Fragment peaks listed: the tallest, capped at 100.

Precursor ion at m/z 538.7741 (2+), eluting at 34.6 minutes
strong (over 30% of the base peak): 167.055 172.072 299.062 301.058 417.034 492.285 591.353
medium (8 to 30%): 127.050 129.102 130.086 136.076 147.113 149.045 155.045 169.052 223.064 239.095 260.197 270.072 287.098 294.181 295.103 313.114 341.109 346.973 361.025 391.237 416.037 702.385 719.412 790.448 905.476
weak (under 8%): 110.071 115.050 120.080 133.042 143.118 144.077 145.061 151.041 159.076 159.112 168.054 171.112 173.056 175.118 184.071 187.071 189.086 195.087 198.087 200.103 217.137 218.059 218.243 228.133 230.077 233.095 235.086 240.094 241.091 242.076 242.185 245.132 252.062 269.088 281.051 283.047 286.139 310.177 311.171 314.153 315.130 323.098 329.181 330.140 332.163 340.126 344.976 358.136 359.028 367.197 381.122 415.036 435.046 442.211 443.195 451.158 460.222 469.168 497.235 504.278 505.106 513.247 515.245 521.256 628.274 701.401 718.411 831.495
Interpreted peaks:
* 147.113 = y1 +K
* 260.197 = y2 +I
* 391.237 = y3 +M
* 492.285 = y4 +T
* 591.353 = y5 +V
* 719.412 = y6 +Q
* 790.448 = y7 +A
* 905.476 = y8 +D
* 172.072 = b2 +GN
* 287.098 = b3 +D
* 358.136 = b4 +A
* 129.102 = y1-18
* 130.086 = y1-17
* 242.185 = y2-18
* 701.401 = y6-18
* 702.385 = y6-17
* 155.045 = b2-17
* 269.088 = b3-18
* 270.072 = b3-17
* 340.126 = b4-18
* 341.109 = b4-17
* 469.168 = b5-17
* 144.077 = a2
* 330.140 = a4
* 311.171 = int QVT-18
* 314.153 = int VTM-18
* 315.130 = int DAQ
* 329.181 = int QVT
* 332.163 = int VTM
* 460.222 = int QVTM
Sequences that fit:
1. GNDAQVTMIK [confident, 99%]
PTMs: none
Chemical formula: C44H77N13O16S
Calculated monoisotopic mass: 1075.5332 Da
Mass error: +0.4 ppm
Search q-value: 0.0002

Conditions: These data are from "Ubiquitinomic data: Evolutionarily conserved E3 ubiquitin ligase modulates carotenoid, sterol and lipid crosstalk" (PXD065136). Sample source (organism): Phaffia rhodozyma. The sample: strain: CBS 6938; genotype: wild type; material: cells; time: 12 h culture; extract: K-ε-GG ubiquitin remnant peptide enrichment. Digestion enzyme: trypsin. Measured on Q Exactive HF-X (HCD).